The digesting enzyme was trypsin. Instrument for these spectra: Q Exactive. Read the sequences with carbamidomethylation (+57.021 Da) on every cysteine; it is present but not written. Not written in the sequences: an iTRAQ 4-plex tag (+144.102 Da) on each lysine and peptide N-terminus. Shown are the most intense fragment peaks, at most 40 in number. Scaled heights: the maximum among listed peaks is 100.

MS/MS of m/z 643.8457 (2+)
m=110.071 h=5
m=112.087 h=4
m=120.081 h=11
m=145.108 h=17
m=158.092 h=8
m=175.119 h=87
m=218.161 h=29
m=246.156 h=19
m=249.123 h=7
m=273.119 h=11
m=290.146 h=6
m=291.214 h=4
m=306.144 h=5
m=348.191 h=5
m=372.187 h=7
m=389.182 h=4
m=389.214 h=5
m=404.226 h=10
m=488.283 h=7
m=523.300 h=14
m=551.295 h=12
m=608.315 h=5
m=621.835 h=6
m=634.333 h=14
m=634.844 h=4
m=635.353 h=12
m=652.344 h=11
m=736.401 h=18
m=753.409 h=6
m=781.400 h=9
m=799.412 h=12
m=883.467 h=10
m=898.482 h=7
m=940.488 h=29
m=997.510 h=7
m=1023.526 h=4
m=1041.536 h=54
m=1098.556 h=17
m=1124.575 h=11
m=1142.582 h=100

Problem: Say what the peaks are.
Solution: 175.12 is y_1 +R | 290.15 is y_2 +D | 389.21 is y_3 +V | 488.28 is y_4 +V | 635.35 is y_5 +F | 736.40 is y_6 +T | 883.47 is y_7 +F | 940.49 is y_8 +G | 1041.54 is y_9 +T | 246.16 is b_1 +T | 404.23 is b_3 +TG | 551.30 is b_4 +F | 652.34 is b_5 +T | 799.41 is b_6 +F | 898.48 is b_7 +V | 158.09 is y_1-NH3 | 273.12 is y_2-NH3 | 372.19 is y_3-NH3 | 1023.53 is y_9-H2O | 634.33 is b_5-H2O | 781.40 is b_6-H2O | 218.16 is a_1 | 523.30 is a_4 | 634.84 is parent-H2O++ | 249.12 is internal FT | 306.14 is internal TGF | 348.19 is internal TFV | 112.09 is imm. R-NH3 | 120.08 is imm. F | 145.11 is intact tag

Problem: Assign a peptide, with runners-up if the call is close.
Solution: TTGFTFVVDR
Confidence: 99%

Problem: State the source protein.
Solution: Lysocardiolipin acyltransferase 1 (Lclat1, Q3UN02), residues 197 to 206.

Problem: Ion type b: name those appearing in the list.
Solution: b1, b3, b4, b5, b6 and b7.

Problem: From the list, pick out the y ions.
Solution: y1, y2, y3, y4, y5, y6, y7, y8 and y9.